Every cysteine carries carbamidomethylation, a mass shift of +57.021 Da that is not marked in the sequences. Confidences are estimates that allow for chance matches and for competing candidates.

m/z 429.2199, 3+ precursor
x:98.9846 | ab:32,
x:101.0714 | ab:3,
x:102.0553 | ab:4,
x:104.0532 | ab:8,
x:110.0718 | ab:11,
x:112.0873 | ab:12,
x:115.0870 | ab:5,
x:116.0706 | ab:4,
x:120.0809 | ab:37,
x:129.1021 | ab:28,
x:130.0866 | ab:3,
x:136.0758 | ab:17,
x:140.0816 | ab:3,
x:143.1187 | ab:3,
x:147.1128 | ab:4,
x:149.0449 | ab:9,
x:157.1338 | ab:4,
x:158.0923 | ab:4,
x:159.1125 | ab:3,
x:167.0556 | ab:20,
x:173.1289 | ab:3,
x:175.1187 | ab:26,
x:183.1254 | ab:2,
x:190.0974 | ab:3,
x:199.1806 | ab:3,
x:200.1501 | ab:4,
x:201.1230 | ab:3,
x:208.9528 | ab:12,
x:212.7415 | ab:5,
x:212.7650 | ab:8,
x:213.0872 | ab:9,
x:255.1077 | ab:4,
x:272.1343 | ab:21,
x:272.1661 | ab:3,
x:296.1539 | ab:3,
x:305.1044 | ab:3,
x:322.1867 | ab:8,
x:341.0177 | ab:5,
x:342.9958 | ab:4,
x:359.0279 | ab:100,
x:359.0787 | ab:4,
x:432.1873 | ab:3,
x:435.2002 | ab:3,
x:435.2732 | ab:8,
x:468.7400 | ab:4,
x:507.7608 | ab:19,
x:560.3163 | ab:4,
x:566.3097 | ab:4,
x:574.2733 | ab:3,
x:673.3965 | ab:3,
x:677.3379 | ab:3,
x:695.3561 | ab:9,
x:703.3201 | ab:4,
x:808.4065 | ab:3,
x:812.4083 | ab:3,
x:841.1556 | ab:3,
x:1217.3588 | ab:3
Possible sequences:
1) RDYREMLFR - almost certain, 99%
Mods: none | Molecular formula: C56H88N18O15S | Matched intensity: 38% | Precursor neutral mass: 1284.638 Da | Order not shown by the fragments: R1-D2
Peaks accounted for: {"imm. E": 102.06, "imm. M": 104.05, "imm. R-NH3": 112.09, "imm. F": 120.08, "imm. Y": 136.08, "y1-NH3": 158.09, "y1": 175.12, "b2-NH3": 255.11, "b2": 272.13, "b4++": 296.15, "y2": 322.19, "b3": 435.20, "y3": 435.27, "y7++": 507.76, "y4": 566.31, "b4-NH3": 574.27, "y5-H2O": 677.34, "y5": 695.36, "b5-NH3": 703.32}

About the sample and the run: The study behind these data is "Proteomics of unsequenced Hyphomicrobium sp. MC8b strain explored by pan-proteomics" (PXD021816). The sample material stems from Hyphomicrobium sp. MC8b. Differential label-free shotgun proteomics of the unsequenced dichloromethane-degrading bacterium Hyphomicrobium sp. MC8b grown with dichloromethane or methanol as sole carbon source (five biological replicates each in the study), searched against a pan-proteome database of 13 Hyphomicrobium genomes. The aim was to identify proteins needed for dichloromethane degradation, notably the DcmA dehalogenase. Recorded for this sample: strain: MC8b; material: cells; medium: mineral minimal medium; time: exponential phase; genome: PRJEB40967. Digestion of the proteins employed trypsin. Spectrometer: Q Exactive HF.